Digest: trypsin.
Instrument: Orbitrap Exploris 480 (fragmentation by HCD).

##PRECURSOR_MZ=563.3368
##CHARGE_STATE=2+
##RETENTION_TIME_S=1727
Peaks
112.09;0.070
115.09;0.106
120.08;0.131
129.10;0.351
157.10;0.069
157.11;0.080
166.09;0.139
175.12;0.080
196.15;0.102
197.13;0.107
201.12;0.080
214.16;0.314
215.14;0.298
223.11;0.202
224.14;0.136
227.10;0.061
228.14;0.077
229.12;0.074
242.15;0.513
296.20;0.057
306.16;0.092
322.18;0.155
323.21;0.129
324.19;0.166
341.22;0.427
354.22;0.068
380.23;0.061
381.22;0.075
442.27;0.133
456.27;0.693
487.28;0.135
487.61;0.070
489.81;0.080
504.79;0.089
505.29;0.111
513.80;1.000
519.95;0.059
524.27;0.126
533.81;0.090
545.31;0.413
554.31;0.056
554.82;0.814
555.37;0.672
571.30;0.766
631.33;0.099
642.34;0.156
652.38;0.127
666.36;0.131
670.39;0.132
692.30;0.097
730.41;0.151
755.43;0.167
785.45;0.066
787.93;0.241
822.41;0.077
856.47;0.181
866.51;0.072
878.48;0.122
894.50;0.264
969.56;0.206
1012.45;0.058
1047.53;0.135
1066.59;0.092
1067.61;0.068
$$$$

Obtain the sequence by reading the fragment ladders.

The precursor's neutral mass is 1124.659 Da, given m/z 563.3368 and charge 2+.

y series, C-terminal residue first, counted from water plus a proton (19.018):
y2 215.14: +196.12 = a mass that would fit P + V
y 555.37: +340.23 = residues left unassigned
y 670.39: +115.02 = D
y 856.47: +186.08 = W
y 969.56: +113.09 = L/I
Mass difference, last y ion to MH+: 156.11 = R

b ions in order from the N-terminus, measured from a proton (1.007):
b 456.27: +455.26 = residues left unassigned
b 571.30: +115.03 = D
b 642.34: +71.04 = A
b 755.43: +113.09 = L/I
Step from the last b ion to MH+ less water: 352.23 = residues left unassigned

From b 755.43, y 215.14 and the neutral mass: 156.10 = R

Partial sequence: RLWDALR<gap 196.12>. Leu and Ile weigh the same, so both are written L.

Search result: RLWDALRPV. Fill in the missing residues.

196.12: PV, 196.121 by calculation
Its calculated mass is 1124.645 Da, and the precursor gives 1124.659.

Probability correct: 0.90
Explained peaks:
554.82,precursor-NH3++
571.30,b_4
456.27,b_3
555.37,y_5
215.14,y_2
894.50,b_7-NH3
969.56,y_8
856.47,y_7
755.43,b_6
642.34,b_5
670.39,y_6
652.38,y_6-H2O
197.13,y_2-H2O
504.79,b_8++
112.09,Imm-R-NH3
354.22,y_3-NH3